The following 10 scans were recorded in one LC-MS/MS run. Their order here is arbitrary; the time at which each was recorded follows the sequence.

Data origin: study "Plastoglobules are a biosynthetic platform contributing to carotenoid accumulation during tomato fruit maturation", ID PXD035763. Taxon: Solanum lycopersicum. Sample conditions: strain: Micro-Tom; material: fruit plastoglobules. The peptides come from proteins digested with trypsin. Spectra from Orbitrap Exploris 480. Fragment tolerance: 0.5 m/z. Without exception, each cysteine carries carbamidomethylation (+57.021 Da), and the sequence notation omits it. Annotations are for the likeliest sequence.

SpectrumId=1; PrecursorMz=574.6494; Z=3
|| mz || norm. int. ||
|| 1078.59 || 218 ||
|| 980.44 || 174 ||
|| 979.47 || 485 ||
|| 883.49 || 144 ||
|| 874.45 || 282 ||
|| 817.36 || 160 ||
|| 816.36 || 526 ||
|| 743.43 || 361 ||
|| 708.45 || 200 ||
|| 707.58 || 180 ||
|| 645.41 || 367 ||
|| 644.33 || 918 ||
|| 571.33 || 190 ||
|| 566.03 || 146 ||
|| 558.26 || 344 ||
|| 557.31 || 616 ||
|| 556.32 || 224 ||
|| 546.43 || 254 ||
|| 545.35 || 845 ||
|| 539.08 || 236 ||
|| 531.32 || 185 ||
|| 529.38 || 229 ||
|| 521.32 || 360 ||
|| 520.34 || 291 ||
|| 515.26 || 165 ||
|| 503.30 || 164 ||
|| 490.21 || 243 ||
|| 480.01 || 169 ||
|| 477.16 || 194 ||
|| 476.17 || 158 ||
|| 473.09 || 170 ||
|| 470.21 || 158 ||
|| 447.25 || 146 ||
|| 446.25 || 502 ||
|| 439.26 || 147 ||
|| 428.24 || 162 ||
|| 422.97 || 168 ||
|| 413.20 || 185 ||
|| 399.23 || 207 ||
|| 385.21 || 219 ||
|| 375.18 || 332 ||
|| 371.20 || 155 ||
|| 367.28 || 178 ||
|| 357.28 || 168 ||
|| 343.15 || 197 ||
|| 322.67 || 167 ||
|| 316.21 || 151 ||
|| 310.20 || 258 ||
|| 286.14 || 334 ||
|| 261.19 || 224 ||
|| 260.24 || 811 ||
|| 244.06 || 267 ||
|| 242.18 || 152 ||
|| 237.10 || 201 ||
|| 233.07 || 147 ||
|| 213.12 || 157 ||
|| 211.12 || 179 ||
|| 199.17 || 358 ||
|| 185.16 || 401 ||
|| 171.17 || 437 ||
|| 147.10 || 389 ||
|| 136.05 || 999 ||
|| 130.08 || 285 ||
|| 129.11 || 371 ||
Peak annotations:
136.05 → immonium Y
644.33 → y6
545.35 → y5
260.24 → y2
816.36 → b8
446.25 → y4
979.47 → b9
185.16 → a2
147.10 → y1
129.11 → y1-H2O
645.41 → y6 13C
743.43 → y7
286.14 → b5^2
375.18 → y3
310.20 → b3-H2O
546.43 → y5 13C
490.21 → b9^2
1078.59 → b10
571.33 → b5
980.44 → b9 13C
322.67 → y6^2
428.24 → y4-H2O or a4
817.36 → b8 13C
213.12 → b2
242.18 → y2-H2O
439.26 → b4-NH3
447.25 → y4 13C
Match: VLDKDSTGYVVVADLK
ID confidence: confident
Other possibilities: n/a
RT: 82.7 min

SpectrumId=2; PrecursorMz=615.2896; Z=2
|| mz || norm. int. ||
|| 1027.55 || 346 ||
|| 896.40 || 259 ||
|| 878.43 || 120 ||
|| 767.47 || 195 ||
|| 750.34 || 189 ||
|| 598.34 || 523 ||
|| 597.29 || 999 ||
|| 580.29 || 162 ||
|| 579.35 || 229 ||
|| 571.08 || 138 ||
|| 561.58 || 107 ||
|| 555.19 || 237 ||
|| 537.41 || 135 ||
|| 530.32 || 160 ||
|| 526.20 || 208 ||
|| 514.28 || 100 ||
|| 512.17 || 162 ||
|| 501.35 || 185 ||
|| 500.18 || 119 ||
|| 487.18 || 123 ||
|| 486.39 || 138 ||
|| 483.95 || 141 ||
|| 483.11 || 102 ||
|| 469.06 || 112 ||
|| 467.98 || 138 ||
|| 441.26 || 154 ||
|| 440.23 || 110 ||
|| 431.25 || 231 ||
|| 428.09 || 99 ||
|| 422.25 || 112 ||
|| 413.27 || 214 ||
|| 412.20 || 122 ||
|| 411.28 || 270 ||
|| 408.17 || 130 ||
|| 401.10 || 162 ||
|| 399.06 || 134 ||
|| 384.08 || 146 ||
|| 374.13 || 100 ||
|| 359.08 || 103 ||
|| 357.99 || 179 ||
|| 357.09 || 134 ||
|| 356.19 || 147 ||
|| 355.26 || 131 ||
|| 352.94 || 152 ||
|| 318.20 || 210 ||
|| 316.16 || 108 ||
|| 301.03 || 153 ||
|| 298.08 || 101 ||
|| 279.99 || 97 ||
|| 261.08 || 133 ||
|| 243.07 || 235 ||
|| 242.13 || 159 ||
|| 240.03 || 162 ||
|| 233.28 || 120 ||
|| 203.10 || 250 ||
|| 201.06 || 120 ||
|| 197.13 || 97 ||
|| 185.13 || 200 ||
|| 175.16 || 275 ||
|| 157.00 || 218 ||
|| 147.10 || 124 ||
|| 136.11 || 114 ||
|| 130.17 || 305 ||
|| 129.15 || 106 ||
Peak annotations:
1027.55 → y8
130.17 → y1-NH3
175.16 → a2
411.28 → y3
896.40 → y7
203.10 → b2
526.20 → y4
185.13 → b2-H2O
767.47 → y6
147.10 → y1
136.11 → immonium Y
316.16 → b3-H2O
129.15 → y1-H2O
514.28 → y8^2
Match: TTMEQLDYTK
ID confidence: confident
Other possibilities: n/a
RT: 58.8 min

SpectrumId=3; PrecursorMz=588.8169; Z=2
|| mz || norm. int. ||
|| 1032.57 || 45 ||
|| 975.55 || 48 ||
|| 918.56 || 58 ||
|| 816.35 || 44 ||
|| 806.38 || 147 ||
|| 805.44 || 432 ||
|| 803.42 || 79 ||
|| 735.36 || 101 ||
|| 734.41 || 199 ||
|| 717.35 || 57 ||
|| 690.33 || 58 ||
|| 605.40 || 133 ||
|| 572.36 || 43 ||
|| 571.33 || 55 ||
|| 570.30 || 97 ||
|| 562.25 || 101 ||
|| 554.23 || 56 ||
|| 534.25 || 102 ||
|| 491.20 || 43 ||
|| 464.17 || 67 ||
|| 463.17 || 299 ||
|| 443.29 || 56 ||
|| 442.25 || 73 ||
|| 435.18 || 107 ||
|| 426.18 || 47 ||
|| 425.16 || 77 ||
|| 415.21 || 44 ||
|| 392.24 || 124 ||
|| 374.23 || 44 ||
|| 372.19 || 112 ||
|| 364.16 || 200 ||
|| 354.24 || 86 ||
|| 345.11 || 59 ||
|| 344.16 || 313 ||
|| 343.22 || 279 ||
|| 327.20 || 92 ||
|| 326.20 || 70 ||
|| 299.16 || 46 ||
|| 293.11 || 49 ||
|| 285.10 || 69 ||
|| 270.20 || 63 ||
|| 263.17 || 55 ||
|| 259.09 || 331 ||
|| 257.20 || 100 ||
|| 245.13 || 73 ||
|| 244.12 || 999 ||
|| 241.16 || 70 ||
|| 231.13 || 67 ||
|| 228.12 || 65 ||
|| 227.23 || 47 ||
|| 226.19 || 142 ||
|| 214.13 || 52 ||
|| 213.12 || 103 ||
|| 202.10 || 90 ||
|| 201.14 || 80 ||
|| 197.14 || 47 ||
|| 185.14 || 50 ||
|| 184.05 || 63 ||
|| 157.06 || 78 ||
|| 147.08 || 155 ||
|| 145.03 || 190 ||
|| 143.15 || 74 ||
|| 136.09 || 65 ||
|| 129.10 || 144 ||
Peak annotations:
244.12 → y2
805.44 → y7
259.09 → b4
344.16 → a5
343.22 → y3
734.41 → y6
145.03 → b2
147.08 → y1
806.38 → y7 13C
129.10 → y1-H2O
226.19 → y2-H2O
605.40 → y5
372.19 → b5
735.36 → b8
202.10 → b3
354.24 → b5-H2O
442.25 → y4
241.16 → b4-H2O
326.20 → y3-NH3
231.13 → a4
136.09 → immonium Y
184.05 → b3-H2O
918.56 → y8
554.23 → b7-H2O
975.55 → y9
1032.57 → y10
415.21 → a6
816.35 → b9-H2O
Match: SGGGLAEYVVPK
ID confidence: confident
Other possibilities: n/a
RT: 78.5 min

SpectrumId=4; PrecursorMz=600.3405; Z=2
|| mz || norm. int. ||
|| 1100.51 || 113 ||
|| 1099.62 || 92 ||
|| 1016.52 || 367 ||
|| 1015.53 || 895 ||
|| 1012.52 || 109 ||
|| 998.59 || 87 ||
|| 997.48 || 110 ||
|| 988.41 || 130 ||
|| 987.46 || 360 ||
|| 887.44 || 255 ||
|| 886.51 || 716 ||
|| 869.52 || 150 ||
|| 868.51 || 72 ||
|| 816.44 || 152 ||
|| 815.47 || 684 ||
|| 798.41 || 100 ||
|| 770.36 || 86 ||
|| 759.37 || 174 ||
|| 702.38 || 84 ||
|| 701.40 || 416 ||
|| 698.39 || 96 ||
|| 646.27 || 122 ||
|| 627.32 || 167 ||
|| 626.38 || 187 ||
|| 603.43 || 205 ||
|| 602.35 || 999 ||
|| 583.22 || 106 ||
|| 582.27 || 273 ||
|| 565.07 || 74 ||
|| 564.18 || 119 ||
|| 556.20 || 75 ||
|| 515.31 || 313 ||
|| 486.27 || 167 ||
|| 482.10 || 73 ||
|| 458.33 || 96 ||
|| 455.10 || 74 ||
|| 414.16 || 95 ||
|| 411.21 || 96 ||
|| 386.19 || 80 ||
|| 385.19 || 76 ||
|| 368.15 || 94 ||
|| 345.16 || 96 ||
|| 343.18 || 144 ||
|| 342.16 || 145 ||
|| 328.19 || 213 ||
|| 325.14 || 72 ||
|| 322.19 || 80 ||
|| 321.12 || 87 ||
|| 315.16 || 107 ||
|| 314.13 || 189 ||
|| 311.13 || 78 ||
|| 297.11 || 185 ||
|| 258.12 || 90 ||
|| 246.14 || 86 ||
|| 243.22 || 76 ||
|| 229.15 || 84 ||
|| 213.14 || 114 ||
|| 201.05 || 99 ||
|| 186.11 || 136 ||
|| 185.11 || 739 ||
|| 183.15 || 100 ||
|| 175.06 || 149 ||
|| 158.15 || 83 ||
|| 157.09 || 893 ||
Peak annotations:
602.35 → y6
157.09 → b2
701.40 → y7
328.19 → y3-NH3
603.43 → y6 13C
486.27 → y5-NH3
816.44 → y8
175.06 → y1
1100.51 → y12
798.41 → b9
345.16 → y3
702.38 → y7 13C
385.19 → y4-NH3
Match: VGGLGDVVTGLGR
ID confidence: confident
Other possibilities: n/a
RT: 76.5 min

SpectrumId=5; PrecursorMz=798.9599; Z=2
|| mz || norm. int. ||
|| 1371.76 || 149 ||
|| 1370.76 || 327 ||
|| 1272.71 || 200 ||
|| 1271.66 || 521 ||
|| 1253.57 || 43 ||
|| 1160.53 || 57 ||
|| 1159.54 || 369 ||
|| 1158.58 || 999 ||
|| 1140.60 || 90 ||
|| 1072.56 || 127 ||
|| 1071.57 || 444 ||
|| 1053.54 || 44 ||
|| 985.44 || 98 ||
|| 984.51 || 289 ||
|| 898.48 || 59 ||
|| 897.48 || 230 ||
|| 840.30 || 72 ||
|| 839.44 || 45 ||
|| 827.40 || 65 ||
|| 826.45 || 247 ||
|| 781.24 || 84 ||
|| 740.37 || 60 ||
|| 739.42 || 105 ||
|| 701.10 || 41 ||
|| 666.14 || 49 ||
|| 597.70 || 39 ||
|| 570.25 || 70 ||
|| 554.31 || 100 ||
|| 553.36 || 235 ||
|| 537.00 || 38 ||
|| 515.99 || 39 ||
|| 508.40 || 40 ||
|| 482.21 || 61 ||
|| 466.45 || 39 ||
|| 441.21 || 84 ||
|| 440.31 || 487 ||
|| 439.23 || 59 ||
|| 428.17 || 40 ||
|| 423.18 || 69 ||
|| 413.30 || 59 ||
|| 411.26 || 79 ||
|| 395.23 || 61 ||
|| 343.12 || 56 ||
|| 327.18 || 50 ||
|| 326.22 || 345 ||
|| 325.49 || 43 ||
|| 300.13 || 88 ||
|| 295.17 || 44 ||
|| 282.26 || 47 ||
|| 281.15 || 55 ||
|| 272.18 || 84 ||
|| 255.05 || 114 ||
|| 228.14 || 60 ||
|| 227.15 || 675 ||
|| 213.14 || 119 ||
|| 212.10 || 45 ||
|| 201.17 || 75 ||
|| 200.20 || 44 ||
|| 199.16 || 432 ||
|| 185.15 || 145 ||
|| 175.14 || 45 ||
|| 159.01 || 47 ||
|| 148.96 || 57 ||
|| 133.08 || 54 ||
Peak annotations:
1158.58 → y11
227.15 → b2
1271.66 → y12
440.31 → y4
1071.57 → y10
199.16 → a2
1159.54 → y11 13C
326.22 → b3
1370.76 → y13
984.51 → y9
826.45 → y7
553.36 → y5
897.48 → y8
1272.71 → y12 13C
1371.76 → y13 13C
1072.56 → y10 13C
255.05 → y2-NH3
739.42 → y6
554.31 → y5 13C
985.44 → y9 13C
1140.60 → y11-H2O
272.18 → y2
441.21 → y4 13C
411.26 → a4
423.18 → y4-NH3
827.40 → y7 13C
740.37 → y6 13C
439.23 → b4
898.48 → y8 13C
343.12 → y3
159.01 → immonium W
175.14 → y1
1053.54 → y10-H2O
1253.57 → y12-H2O
508.40 → b5-H2O
Match: IIVLSSSASWLPAPR
ID confidence: confident
Other possibilities: n/a
RT: 114.2 min

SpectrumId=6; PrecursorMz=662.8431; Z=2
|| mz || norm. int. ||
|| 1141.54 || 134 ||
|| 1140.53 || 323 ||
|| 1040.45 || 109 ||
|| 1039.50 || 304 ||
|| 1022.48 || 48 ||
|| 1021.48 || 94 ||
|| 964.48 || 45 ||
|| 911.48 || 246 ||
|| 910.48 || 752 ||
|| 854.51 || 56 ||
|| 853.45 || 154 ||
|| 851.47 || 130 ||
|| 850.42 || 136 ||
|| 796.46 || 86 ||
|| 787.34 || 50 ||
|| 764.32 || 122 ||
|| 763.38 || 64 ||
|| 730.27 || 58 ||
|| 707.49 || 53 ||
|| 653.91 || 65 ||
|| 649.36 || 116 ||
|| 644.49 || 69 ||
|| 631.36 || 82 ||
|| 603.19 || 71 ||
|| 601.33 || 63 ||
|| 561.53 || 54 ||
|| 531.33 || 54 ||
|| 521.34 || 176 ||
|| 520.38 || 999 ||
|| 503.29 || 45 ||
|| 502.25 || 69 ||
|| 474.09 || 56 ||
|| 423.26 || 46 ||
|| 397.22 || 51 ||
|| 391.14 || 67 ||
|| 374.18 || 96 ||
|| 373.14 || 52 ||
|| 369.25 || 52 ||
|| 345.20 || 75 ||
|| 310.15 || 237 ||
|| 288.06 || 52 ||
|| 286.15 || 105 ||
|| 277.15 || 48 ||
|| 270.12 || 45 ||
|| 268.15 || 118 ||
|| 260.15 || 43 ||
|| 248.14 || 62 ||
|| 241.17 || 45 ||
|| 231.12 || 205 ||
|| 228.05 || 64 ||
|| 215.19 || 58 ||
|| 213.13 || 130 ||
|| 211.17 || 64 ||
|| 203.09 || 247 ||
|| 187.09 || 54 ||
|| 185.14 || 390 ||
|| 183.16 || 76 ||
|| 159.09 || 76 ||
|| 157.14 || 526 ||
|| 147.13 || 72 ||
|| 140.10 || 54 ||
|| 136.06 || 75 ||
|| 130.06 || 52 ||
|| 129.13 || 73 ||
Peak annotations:
520.38 → y4 or y9^2
910.48 → y8
157.14 → a2
185.14 → b2
1140.53 → y10
1039.50 → y9
911.48 → y8 13C
310.15 → y2
853.45 → y7
1141.54 → y10 13C
268.15 → b3-H2O
649.36 → y5
1040.45 → y9 13C
286.15 → b3
1021.48 → y9-H2O
796.46 → y6
631.36 → y5-H2O
136.06 → immonium Y
129.13 → y1-H2O
147.13 → y1
502.25 → y4-H2O
653.91 → precursor-H2O^2
854.51 → y7 13C
397.22 → b4-H2O
787.34 → b8-H2O
423.26 → y3
Match: ALTEGGFEPLYK
ID confidence: confident
Other possibilities: n/a
RT: 86.2 min

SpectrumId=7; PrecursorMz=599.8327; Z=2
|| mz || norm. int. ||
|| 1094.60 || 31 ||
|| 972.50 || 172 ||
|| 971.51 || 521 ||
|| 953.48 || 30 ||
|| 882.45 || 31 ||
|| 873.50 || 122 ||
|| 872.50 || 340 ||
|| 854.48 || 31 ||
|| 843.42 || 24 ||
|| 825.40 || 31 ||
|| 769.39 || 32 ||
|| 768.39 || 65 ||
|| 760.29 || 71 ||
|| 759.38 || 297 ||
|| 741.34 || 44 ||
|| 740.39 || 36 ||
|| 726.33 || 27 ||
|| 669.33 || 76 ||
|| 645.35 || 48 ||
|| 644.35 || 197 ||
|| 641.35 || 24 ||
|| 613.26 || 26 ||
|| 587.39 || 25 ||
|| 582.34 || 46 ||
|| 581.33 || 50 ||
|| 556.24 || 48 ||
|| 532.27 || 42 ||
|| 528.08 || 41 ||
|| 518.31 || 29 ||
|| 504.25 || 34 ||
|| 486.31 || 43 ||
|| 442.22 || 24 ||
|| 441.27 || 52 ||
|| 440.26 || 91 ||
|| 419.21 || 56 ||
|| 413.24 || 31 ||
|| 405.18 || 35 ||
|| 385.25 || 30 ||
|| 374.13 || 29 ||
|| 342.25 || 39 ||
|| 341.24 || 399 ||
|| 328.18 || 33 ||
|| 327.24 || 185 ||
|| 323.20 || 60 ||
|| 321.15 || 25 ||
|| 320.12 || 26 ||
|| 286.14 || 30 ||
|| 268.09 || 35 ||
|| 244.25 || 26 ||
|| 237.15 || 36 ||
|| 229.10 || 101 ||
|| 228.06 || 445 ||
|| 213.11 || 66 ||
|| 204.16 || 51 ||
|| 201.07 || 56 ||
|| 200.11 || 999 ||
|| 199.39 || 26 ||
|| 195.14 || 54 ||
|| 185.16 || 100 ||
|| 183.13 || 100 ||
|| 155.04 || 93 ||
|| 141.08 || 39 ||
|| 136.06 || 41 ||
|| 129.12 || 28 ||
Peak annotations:
200.11 → a2
971.51 → y9
228.06 → b2
341.24 → y3
872.50 → y8
759.38 → y7 or b7
644.35 → y6
327.24 → b3
972.50 → y9 13C
873.50 → y8 13C
440.26 → y4 or b4
204.16 → y2
645.35 → y6 13C
486.31 → y9^2
854.48 → y8-H2O
953.48 → y9-H2O
129.12 → y1-H2O
587.39 → y5
Match: NIVIDGFVHGK
ID confidence: confident
Other possibilities: n/a
RT: 78.4 min

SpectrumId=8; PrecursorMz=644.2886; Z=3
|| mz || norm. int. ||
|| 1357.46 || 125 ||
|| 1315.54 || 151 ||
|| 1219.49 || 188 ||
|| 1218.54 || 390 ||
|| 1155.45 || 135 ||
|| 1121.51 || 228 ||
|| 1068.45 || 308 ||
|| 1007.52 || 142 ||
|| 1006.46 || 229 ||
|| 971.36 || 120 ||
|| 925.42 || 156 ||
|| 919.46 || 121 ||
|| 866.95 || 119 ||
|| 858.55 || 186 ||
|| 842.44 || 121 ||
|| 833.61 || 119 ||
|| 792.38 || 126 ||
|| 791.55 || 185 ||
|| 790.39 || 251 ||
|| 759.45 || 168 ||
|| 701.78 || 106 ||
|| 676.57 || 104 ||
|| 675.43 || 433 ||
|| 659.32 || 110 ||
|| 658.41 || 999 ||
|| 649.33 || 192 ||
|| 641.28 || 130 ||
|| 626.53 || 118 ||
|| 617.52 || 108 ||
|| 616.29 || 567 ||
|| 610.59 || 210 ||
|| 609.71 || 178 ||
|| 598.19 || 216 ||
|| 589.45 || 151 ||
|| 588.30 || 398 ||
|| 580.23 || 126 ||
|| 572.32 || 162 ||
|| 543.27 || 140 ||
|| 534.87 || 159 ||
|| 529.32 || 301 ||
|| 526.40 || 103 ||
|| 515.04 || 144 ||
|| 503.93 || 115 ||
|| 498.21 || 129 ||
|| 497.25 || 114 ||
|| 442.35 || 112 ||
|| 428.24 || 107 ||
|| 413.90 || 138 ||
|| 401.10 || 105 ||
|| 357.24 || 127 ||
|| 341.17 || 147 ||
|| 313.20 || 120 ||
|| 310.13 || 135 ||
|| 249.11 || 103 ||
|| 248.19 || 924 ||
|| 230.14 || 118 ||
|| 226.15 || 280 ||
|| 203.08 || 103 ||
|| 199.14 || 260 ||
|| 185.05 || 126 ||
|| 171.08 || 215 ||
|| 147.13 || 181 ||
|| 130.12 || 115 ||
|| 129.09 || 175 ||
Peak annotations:
658.41 → y12^2
248.19 → y2
616.29 → b6
675.43 → y6
588.30 → y5
1218.54 → y11
529.32 → b5
199.14 → b2
790.39 → y7
1006.46 → y9
1121.51 → y10
598.19 → b6-H2O
171.08 → a2
649.33 → y12-H2O^2
1219.49 → y11 13C
147.13 → y1
609.71 → y11^2
129.09 → y1-H2O
759.45 → y14^2
925.42 → b9
1315.54 → y12
589.45 → y5 13C
1007.52 → y9 13C
310.13 → b3-NH3
919.46 → y8
842.44 → b16^2
833.61 → b16-H2O^2
866.95 → y16^2
230.14 → y2-H2O
503.93 → y9^2
701.78 → y13^2
676.57 → y6 13C
Match: TPQSDSPPDSEDSPKDTK
ID confidence: confident
Other possibilities: n/a
RT: 33.0 min

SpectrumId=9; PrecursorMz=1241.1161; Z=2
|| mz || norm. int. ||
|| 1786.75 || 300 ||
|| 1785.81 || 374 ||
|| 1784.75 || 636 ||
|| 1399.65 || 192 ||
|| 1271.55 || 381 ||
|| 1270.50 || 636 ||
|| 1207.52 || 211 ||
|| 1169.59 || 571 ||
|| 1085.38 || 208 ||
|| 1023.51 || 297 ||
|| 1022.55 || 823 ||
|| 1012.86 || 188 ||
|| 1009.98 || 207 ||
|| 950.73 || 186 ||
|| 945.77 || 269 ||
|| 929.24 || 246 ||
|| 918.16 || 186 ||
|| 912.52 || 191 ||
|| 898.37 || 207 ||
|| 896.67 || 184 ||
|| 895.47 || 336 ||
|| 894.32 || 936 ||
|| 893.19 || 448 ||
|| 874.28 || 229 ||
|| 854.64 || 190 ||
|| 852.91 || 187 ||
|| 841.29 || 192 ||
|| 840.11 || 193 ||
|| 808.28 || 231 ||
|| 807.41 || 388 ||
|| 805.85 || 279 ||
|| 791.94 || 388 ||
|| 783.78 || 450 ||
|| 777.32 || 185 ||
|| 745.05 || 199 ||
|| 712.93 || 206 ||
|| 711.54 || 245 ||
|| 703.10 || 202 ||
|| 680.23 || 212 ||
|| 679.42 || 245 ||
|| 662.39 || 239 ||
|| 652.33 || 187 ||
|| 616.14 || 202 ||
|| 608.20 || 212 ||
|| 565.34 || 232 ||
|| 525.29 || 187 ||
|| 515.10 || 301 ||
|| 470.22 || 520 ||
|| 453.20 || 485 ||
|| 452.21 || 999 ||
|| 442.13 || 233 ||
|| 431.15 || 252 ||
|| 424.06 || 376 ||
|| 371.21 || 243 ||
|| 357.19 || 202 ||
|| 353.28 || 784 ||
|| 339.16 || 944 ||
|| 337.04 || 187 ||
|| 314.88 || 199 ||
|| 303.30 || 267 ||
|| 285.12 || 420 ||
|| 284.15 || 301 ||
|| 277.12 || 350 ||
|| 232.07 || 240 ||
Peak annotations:
452.21 → b5-H2O
894.32 → y8
1022.55 → y9
353.28 → b4-H2O
1270.50 → y11
1784.75 → y16
1169.59 → y10
470.22 → b5
893.19 → y16^2
285.12 → y3-H2O
807.41 → y7
1271.55 → y11 13C
1785.81 → y16 13C
895.47 → y8 13C
284.15 → b3
1023.51 → y9 13C
303.30 → y3
431.15 → y4
679.42 → y6 or b7-H2O
371.21 → b4
232.07 → y2
662.39 → y6-NH3
442.13 → a5
565.34 → b6-H2O
808.28 → y7 13C
1399.65 → y12
777.32 → b8-NH3
Match: GLISVINPGCAETFQSQTFQAGR
ID confidence: confident
Other possibilities: n/a
RT: 110.1 min

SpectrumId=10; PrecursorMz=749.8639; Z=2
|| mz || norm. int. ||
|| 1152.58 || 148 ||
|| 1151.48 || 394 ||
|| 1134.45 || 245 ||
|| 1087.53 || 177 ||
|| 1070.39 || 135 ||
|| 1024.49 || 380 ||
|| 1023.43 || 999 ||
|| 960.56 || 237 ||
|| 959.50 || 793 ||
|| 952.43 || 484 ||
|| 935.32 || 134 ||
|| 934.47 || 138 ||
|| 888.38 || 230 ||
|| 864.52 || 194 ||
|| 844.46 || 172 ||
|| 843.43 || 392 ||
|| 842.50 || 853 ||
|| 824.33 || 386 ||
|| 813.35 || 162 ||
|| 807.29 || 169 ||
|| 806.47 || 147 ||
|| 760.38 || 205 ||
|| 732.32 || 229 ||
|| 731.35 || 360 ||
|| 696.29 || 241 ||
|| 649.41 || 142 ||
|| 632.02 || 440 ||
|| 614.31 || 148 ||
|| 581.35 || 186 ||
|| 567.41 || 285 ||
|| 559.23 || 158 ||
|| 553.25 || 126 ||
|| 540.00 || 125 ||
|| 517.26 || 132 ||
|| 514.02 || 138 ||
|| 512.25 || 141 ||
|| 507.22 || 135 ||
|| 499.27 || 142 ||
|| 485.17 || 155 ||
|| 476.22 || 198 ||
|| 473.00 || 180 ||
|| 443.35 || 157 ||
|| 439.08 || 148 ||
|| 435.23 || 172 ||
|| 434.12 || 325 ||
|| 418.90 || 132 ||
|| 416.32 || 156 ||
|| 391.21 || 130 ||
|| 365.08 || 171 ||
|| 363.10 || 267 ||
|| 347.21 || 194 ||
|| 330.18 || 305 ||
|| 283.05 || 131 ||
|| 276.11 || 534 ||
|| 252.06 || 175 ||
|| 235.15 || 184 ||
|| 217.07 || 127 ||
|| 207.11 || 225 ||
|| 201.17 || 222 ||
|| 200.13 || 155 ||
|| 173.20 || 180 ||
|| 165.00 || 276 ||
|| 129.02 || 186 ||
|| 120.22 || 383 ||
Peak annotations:
1023.43 → y9
952.43 → y8
1151.48 → y10
824.33 → y7
120.22 → immonium F
1024.49 → y9 13C
434.12 → y4
330.18 → b3-H2O
1134.45 → b10-H2O or y10-NH3
696.29 → y6
201.17 → b2
476.22 → b4
347.21 → y3
129.02 → y1-H2O
581.35 → y5
807.29 → y7-NH3
1152.58 → y10 13C
512.25 → y9^2
Match: ISFQAQQDM(+15.99)SSIK
ID confidence: confident
Other possibilities: n/a
RT: 61.5 min